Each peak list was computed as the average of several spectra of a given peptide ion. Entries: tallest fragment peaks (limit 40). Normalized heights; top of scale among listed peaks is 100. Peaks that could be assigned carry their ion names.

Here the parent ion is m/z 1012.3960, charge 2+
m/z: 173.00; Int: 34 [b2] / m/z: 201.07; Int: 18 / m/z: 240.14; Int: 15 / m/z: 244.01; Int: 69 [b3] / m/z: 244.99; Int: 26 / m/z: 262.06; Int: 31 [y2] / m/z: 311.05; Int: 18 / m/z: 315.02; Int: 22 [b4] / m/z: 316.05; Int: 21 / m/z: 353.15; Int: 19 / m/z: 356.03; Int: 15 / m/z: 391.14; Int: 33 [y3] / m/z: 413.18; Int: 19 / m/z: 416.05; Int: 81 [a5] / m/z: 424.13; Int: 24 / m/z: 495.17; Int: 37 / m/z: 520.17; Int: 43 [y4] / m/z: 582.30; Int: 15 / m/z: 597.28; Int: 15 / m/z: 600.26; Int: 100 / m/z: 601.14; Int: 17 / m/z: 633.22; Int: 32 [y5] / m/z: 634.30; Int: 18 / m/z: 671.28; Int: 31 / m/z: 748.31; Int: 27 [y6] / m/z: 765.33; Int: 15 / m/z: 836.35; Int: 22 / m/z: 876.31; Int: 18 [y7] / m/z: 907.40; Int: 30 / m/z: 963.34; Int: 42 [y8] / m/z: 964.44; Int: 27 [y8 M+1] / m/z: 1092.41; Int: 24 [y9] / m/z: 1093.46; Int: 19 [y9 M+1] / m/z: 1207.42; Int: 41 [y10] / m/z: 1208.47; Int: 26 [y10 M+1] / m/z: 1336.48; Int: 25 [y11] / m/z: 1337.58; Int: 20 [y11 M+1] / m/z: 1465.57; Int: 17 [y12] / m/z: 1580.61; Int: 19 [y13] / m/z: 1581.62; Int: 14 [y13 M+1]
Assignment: DGAAEDEEDESQDIEESR [very strong, 99%]
Modified residues: none; Chemical formula: C77H118N22O42; Theoretical neutral mass: 2022.7774 Da; Explained intensity: 58%; Backbone bonds with an ion: 15 of 17

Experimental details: Sample origin: Zea mays. Which fragmentation method? HCD. Fragments were measured at unit resolution, so match them within 0.5 m/z.